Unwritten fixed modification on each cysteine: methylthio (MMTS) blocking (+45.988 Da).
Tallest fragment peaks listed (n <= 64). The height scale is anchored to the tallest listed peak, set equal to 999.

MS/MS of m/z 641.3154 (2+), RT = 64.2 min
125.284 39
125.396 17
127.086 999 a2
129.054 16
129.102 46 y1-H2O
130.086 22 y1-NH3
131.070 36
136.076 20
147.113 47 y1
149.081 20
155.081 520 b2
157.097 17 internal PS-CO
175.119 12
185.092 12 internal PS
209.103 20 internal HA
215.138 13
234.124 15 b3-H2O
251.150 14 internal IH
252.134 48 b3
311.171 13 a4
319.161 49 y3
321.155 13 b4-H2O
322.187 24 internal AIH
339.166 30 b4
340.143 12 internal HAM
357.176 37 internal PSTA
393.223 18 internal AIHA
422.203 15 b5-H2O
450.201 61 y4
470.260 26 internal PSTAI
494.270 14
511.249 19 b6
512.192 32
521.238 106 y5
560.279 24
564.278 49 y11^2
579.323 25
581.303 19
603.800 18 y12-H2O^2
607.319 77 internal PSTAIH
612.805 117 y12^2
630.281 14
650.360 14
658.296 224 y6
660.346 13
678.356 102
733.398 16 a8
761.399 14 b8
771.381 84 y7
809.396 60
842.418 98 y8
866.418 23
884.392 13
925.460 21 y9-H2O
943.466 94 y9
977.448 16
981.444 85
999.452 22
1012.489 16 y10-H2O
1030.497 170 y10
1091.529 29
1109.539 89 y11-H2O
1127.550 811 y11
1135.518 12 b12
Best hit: GPPSTAIHAMGDK - 99%
Elemental formula: C54H88N16O18S; Monoisotopic mass: 1280.6183 Da; Precursor error: -1.6 ppm; Share of listed intensity explained: 86%; From protein: Methylcrotonoyl-CoA carboxylase subunit alpha, mitochondrial (AXG93_3437s1140, A0A176W0T2); Location: 179-191; Observed mass: 1280.616 Da; Specificity: one end was not made by the enzyme; Residues whose order the peaks leave open: G11-D12

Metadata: Sample source (organism): Marchantia polymorpha. enzyme=trypsin. How were the spectra acquired? On Orbitrap Exploris 480, using HCD.